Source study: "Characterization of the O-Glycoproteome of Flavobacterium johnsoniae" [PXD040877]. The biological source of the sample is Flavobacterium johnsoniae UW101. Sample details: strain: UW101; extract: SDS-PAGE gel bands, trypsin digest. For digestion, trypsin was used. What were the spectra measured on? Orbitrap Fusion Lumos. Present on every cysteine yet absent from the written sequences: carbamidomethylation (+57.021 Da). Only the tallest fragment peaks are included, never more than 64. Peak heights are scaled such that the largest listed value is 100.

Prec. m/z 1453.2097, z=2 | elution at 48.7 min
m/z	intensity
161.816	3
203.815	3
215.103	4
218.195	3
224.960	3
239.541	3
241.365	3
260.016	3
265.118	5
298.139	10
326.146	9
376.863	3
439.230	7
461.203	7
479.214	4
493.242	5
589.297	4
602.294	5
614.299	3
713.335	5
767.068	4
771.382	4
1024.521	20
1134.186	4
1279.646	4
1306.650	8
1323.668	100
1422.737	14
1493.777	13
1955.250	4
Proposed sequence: DVTYYPNNLANFAVPTTPTIYNFNR
Estimated confidence: fairly high, 90%
PTMs: none
Precursor error: -1.2 ppm
Matched intensity: 79%
Bond coverage: 7 of 24
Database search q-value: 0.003
Observed mass: 2904.405 Da
Peptide ends: one end was not made by the enzyme
Order not shown by the fragments: D1-V2, T3-Y4, Y5-F12, P15-T17, P18-I20, Y21-R25
Assigned peaks:
161.816	3	none
203.815	3	none
215.103	4	b2
218.195	3	none
224.960	3	none
239.541	3	none
241.365	3	none
260.016	3	none
265.118	5	int. TY
298.139	10	b3-H2O
326.146	9	int. PNN
376.863	3	none
439.230	7	int. PNNL
461.203	7	b4-H2O
479.214	4	b4
493.242	5	none
589.297	4	int. PTIYN
602.294	5	none
614.299	3	none
713.335	5	y5
767.068	4	none
771.382	4	none
1024.521	20	y8
1134.186	4	none
1279.646	4	none
1306.650	8	y11-NH3
1323.668	100	y11
1422.737	14	y12
1493.777	13	y13
1955.250	4	none